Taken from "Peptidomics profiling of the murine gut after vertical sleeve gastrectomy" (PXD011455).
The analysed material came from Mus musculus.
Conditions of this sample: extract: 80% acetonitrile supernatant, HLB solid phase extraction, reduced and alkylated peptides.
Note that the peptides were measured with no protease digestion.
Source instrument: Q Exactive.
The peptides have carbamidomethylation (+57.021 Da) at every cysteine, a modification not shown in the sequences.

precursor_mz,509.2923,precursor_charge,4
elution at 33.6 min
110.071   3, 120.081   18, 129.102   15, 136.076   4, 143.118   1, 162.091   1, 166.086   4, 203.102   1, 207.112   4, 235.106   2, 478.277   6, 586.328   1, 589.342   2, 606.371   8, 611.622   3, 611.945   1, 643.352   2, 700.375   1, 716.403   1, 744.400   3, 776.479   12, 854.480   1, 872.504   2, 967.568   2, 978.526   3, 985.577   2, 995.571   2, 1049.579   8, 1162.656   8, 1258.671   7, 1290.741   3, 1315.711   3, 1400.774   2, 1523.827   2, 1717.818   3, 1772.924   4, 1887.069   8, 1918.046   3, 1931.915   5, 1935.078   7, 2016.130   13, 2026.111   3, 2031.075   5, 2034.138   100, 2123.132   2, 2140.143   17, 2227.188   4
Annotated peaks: 166.09 y1+ +F, 478.28 y4+ +GRV, 606.37 y5+ +K, 776.48 y7+ +GL, 978.53 y9+ +SD, 1049.58 y10+ +A, 1162.66 y11+ +I, 1290.74 y12+ +K, 1935.08 y18+, 586.33 b5+, 643.35 b6+ +G, 744.40 b7+ +T, 872.50 b8+ +K, 985.58 b9+ +I, 1258.67 b12+ +ASD, 589.34 y5-NH3+, 716.40 y14-NH3++, 1918.05 y18-NH3+, 854.48 b8-H2O+, 967.57 b9-H2O+, 2034.14 precursor+, 120.08 immonium F
Candidate: VTRTQGTKIASDGLKGRVF (almost certain, 99%)
PTMs: none | Monoisotopic mass: 2033.1382 Da | Organism: Mus musculus | Precursor neutral mass: 2033.140 Da